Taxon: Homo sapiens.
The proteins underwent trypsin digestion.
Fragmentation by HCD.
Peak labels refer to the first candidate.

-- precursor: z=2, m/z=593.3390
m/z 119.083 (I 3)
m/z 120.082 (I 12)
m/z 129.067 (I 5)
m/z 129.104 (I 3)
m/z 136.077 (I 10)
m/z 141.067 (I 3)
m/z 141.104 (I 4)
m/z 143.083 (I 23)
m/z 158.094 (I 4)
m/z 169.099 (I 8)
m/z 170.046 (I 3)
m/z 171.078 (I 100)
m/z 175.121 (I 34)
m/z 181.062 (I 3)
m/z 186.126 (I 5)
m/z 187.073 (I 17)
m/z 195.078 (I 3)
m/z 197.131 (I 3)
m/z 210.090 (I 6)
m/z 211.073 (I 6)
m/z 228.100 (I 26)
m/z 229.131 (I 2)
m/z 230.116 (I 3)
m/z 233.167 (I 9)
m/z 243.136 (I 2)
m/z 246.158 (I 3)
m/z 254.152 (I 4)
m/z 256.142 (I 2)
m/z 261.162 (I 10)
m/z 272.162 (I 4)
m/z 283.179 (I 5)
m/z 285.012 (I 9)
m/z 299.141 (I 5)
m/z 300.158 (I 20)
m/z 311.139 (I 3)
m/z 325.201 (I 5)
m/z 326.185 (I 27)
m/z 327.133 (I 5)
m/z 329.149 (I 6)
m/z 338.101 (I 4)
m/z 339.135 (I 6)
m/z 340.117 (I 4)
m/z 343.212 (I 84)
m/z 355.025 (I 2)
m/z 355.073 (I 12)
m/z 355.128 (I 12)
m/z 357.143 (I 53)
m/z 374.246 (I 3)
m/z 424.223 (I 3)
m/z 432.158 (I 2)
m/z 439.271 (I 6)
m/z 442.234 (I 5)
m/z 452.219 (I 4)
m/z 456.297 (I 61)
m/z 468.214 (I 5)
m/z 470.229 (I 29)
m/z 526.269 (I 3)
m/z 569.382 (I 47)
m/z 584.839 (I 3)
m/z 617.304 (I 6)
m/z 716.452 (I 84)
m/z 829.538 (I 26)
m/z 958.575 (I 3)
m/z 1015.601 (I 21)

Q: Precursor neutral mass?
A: 1184.663 Da, calculated as (m/z − 1.00728) × 2.

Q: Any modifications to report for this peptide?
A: Yes (acetylation on the N-terminus).

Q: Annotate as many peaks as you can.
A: y1+ at 175.121; y2+ at 246.158; y3+ at 343.212; y4+ at 456.297; y5+ at 569.382; y6+ at 716.452; y7+ at 829.538; y8+ at 958.575; y9+ at 1015.601; b1+ at 171.078; b2+ at 228.100; b3+ at 357.143; b4+ at 470.229; b5+ at 617.304; y1-NH3+ at 158.094; y2-NH3+ at 229.131; y3-H2O+ at 325.201; y3-NH3+ at 326.185; y4-NH3+ at 439.271; b2-H2O+ at 210.090; b2-NH3+ at 211.073; b3-H2O+ at 339.135; b3-NH3+ at 340.117; b4-H2O+ at 452.219; a1+ at 143.083; a3+ at 329.149; a4+ at 442.234; PA-CO internal at 141.104; PA internal at 169.099; GE internal at 187.073; IF-CO internal at 233.167; EI internal at 243.136; IF internal at 261.162; GEI internal at 300.158; IFL internal at 374.246; Imm-F at 120.082

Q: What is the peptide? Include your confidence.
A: (+42.01)-QGEIFLLPAR
Match confidence: 0.99

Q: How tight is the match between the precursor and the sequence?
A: Expected m/z 593.3350; deviation +6.8 ppm.

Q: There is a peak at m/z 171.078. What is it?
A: Ion: b1+. m/z: 171.078. Corresponds to the first residue (Q), charge 1+.

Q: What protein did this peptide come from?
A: 3-hydroxyanthranilate 3,4-dioxygenase (HAAO, P46952), residues 79 to 88.